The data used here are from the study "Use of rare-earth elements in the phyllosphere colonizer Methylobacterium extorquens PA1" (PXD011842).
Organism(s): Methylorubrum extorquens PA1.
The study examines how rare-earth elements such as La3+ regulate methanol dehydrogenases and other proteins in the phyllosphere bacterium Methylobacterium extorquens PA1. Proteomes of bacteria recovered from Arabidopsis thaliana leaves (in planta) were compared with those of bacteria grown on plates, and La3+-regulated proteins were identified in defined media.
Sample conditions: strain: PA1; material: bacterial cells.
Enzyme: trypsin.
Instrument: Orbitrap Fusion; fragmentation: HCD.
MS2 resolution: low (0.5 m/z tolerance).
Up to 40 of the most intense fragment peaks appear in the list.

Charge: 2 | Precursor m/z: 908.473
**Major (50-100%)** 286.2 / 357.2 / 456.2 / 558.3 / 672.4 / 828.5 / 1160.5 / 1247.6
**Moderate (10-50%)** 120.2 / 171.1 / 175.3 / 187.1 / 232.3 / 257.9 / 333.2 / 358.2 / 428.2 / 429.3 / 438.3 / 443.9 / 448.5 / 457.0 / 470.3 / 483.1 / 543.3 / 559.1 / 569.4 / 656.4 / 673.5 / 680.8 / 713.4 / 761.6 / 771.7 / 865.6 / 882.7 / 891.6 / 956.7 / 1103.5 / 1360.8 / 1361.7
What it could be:
1. GEVAVISGFQGVNPQTGR (0.99)
PTMs: none | Molecular formula: C78H126N24O26 | Explained intensity: 79% | Neutral mass: 1814.931 Da | Stretches of unproven order: G1-E2, G11-V12, P14-Q15
Annotated peaks: 175.3 y1 | 232.3 y2 | 333.2 y3 | 558.3 y5 | 672.4 y6 | 828.5 y8 | 956.7 y9 | 1103.5 y10 | 1160.5 y11 | 1247.6 y12 | 1360.8 y13 | 680.8 y13^2 | 187.1 b2 | 286.2 b3 | 357.2 b4 | 456.2 b5 | 569.4 b6 | 656.4 b7 | 713.4 b8 | 543.3 y10-H2O^2 | 438.3 b5-H2O | 428.2 a5 | 120.2 immonium F | 358.2 b4 iso1 | 457.0 b5 iso1 | 673.5 y6 iso1 | 1361.7 y13 iso1